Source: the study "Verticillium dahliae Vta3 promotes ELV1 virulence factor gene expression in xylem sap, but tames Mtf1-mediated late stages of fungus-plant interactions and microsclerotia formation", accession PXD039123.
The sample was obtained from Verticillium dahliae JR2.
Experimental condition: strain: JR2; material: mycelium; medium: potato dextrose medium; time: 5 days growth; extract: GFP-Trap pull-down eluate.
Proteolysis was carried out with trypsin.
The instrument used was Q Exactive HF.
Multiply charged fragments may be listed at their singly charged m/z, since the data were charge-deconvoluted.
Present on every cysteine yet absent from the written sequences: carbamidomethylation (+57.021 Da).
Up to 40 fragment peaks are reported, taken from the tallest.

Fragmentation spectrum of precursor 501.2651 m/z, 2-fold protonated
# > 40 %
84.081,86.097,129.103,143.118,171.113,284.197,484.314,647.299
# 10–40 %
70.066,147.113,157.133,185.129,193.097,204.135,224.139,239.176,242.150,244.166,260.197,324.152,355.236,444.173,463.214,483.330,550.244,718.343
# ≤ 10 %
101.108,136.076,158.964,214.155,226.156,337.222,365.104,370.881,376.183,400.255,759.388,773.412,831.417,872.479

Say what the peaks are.
m/z 147.11: y1 +K
m/z 204.14: y2 +G
m/z 376.18: y4 +GD
m/z 463.21: y5 +S
m/z 550.24: y6 +S
m/z 647.30: y7 +P
m/z 324.15: y7(2+)
m/z 718.34: y8 +A
m/z 831.42: y9 +L
m/z 171.11: b2 +GI
m/z 284.20: b3 +L
m/z 355.24: b4 +A
m/z 129.10: y1-18
m/z 337.22: b4-18
m/z 143.12: a2
m/z 157.13: internal LA-28
m/z 185.13: internal LA
m/z 444.17: internal PSSGD
m/z 70.07: Imm-P
m/z 84.08: Imm-K-17
m/z 86.10: Imm-L/I
m/z 101.11: Imm-K

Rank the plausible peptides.
GILAPSSGDGK, 0.99

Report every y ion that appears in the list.
y1, y2, y4, y5, y6, y7, y8 and y9.

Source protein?
Subunit of the RNA polymerase II mediator complex (BJF96_g8644, A0AA45AIL4), residues 258 to 268.